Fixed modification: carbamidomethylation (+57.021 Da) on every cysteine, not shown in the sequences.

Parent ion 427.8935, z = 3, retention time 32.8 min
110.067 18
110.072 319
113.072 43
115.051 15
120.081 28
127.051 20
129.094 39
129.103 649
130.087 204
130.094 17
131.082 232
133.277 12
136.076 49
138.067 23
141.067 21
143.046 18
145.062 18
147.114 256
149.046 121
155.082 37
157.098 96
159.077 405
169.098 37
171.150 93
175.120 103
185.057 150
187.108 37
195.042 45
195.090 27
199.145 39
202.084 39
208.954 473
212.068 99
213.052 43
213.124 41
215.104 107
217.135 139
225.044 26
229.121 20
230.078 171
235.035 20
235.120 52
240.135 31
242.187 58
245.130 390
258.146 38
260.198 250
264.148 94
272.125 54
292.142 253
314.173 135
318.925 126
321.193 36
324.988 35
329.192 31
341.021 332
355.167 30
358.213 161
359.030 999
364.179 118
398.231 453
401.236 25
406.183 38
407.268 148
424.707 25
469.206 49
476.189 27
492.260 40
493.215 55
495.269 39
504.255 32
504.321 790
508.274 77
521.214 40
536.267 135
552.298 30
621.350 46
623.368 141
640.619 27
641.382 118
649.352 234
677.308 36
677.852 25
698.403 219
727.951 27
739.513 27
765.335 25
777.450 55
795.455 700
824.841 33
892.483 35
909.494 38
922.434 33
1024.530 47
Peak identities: 147.114 is y1 | 260.198 is y2 | 407.268 is y3 | 504.321 is y4 | 641.382 is y5 | 321.193 is y5²⁺ | 698.403 is y6 | 795.455 is y7 | 398.231 is y7²⁺ | 909.494 is y8 | 1024.530 is y9 | 159.077 is b2 | 258.146 is b3 | 129.103 is y1-H2O | 130.087 is y1-NH3 | 242.187 is y2-H2O | 504.255 is y9-NH3²⁺ | 141.067 is b2-H2O | 240.135 is b3-H2O | 355.167 is b4-H2O | 469.206 is b5-H2O | 131.082 is a2 | 272.125 is internal-GVD | 292.142 is internal-PGH | 358.213 is internal-PFI | 406.183 is internal-NPGH | 536.267 is internal-PGHPF | 649.352 is internal-PGHPFI | 110.072 is imm H | 120.081 is imm F
Proposed sequence: TGVDNPGHPFIK (firm, 99%)
Modifications: none
Theoretical neutral mass: 1280.6513 Da
Cleavages seen: 10 of 11
Observed mass: 1280.659 Da
Residues whose order the peaks leave open: T1-G2

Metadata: The sample was prepared from Homo sapiens. Ion dissociation was performed by HCD.